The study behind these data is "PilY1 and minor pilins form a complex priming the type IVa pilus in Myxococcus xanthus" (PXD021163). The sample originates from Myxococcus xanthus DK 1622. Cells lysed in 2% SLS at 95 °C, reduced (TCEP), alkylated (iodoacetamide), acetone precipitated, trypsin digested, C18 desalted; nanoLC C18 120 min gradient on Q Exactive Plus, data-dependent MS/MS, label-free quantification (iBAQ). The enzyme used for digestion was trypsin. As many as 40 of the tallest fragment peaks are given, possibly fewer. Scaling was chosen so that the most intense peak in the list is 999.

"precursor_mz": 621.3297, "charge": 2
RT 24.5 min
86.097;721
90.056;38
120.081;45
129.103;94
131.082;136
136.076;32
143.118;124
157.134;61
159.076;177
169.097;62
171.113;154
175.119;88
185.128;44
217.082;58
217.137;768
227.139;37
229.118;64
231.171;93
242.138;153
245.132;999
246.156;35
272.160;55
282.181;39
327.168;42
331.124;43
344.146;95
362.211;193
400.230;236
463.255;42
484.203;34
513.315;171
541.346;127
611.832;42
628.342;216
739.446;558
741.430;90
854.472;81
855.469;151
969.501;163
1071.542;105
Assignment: VASENLDLPAGR
Estimated probability: 99%
Calculated monoisotopic mass: 1240.6412 Da | Share of listed intensity explained: 37% | Protein: Efflux transporter, AcrB/AcrD/AcrF family, inner membrane component (MXAN_0667, Q1DEI8) | Location: 206-217 | Taxon: Myxococcus xanthus | Measured neutral mass: 1240.645 Da | Order not fixed by the main ion series: V1-A2, S3-E4, P9-G11
Matched peaks:
86.097;721 = imm(L/I)
90.056;38 = unassigned
120.081;45 = unassigned
129.103;94 = unassigned
131.082;136 = unassigned
136.076;32 = unassigned
143.118;124 = a2
157.134;61 = unassigned
159.076;177 = unassigned
169.097;62 = unassigned
171.113;154 = b2
175.119;88 = y1
185.128;44 = unassigned
217.082;58 = unassigned
217.137;768 = unassigned
227.139;37 = unassigned
229.118;64 = unassigned
231.171;93 = unassigned
242.138;153 = unassigned
245.132;999 = unassigned
246.156;35 = unassigned
272.160;55 = unassigned
282.181;39 = internal LPA
327.168;42 = unassigned
331.124;43 = internal SEN
344.146;95 = unassigned
362.211;193 = y7-H2O^2
400.230;236 = y4
463.255;42 = unassigned
484.203;34 = b5-NH3
513.315;171 = y5
541.346;127 = unassigned
611.832;42 = unassigned
628.342;216 = y6
739.446;558 = unassigned
741.430;90 = y7
854.472;81 = unassigned
855.469;151 = y8
969.501;163 = unassigned
1071.542;105 = y10